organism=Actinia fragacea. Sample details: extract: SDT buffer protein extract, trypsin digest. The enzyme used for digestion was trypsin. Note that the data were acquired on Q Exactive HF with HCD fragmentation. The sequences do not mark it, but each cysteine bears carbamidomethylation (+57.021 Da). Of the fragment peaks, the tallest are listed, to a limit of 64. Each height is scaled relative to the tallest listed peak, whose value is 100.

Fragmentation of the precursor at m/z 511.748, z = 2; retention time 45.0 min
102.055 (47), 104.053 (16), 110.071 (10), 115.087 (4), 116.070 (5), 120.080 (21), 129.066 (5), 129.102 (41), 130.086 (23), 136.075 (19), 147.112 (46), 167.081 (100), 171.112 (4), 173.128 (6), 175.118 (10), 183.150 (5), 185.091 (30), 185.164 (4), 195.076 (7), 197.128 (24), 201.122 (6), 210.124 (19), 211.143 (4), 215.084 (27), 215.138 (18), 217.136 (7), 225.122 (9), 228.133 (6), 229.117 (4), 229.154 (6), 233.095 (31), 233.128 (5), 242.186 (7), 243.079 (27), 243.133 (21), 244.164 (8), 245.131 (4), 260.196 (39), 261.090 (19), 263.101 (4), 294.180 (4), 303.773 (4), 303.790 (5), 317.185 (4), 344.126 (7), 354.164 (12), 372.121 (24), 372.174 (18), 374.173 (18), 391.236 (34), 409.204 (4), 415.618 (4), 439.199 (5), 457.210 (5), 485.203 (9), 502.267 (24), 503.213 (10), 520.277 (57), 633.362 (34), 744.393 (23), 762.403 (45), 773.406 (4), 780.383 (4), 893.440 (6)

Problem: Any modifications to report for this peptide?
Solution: None to report.

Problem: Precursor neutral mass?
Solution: Taking the proton mass 1.00728 off the m/z and then multiplying by 2 gives 1021.481 Da.

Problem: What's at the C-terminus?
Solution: K (lysine).

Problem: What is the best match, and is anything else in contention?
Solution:
* EMEIEMLK (confident)

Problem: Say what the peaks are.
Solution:
- 102.055: a1
- 104.053: M immonium
- 129.102: y1-H2O
- 130.086: y1-NH3
- 147.112: y1
- 215.138: int. EI-CO
- 217.136: int. ML-CO
- 225.122: int. EI-H2O
- 233.095: a2
- 242.186: y2-H2O
- 243.079: b2-H2O
- 243.133: int. EI
- 245.131: int. ML
- 260.196: y2
- 261.090: b2
- 317.185: y5++
- 354.164: int. EIE-H2O
- 372.121: b3-H2O
- 372.174: int. EIE
- 374.173: int. MEI
- 391.236: y3
- 485.203: b4-H2O
- 502.267: y4-H2O
- 503.213: b4
- 520.277: y4
- 633.362: y5
- 744.393: y6-H2O
- 762.403: y6
- 893.440: y7

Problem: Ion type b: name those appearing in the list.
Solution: b2 and b4.

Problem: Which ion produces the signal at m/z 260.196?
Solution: m/z 260.196, ion y2, the last 2 residues (LK), charge 1+.

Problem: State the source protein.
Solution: Optineurin-like isoform X1 (LOC116301237, A0A6P8IH05, Actinia tenebrosa), residues 364 to 371.